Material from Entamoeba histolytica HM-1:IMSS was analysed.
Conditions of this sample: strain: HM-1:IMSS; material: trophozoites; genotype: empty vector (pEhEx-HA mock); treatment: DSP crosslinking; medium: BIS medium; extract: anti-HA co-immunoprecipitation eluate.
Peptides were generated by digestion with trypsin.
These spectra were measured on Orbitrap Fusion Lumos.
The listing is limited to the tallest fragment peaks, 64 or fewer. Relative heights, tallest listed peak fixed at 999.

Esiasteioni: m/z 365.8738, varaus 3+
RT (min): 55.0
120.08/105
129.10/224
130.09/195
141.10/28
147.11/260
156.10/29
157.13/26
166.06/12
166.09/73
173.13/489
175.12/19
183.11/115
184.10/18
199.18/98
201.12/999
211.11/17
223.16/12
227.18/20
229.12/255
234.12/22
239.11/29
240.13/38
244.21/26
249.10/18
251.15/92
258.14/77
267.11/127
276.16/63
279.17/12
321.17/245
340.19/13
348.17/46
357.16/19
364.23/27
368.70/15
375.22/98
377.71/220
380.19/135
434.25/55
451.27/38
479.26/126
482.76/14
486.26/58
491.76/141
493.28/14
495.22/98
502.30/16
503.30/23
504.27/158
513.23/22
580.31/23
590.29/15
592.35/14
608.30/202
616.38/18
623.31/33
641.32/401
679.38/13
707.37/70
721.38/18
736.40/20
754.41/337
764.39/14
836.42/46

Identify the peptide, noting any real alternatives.
1) LDILHEVEK, probability 0.99

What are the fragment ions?
129.10 (y1-H2O), 130.09 (y1-NH3), 147.11 (y1), 199.18 (int. IL-CO), 201.12 (a2), 211.11 (b2-H2O), 223.16 (int. LH-CO), 227.18 (int. IL), 229.12 (b2), 239.11 (int. HE-CO), 249.10 (int. HE-H2O), 251.15 (int. LH), 258.14 (y2-H2O), 267.11 (int. HE), 276.16 (y2), 321.17 (y5++), 364.23 (int. ILH), 368.70 (y6-H2O++), 375.22 (y3), 377.71 (y6++), 380.19 (int. LHE), 434.25 (y7++), 479.26 (int. DILH), 482.76 (y8-H2O++), 486.26 (y4-H2O), 491.76 (y8++), 493.28 (int. ILHE), 495.22 (int. HEVE), 504.27 (y4), 592.35 (b5), 623.31 (y5-H2O), 641.32 (y5), 721.38 (b6), 736.40 (y6-H2O), 754.41 (y6)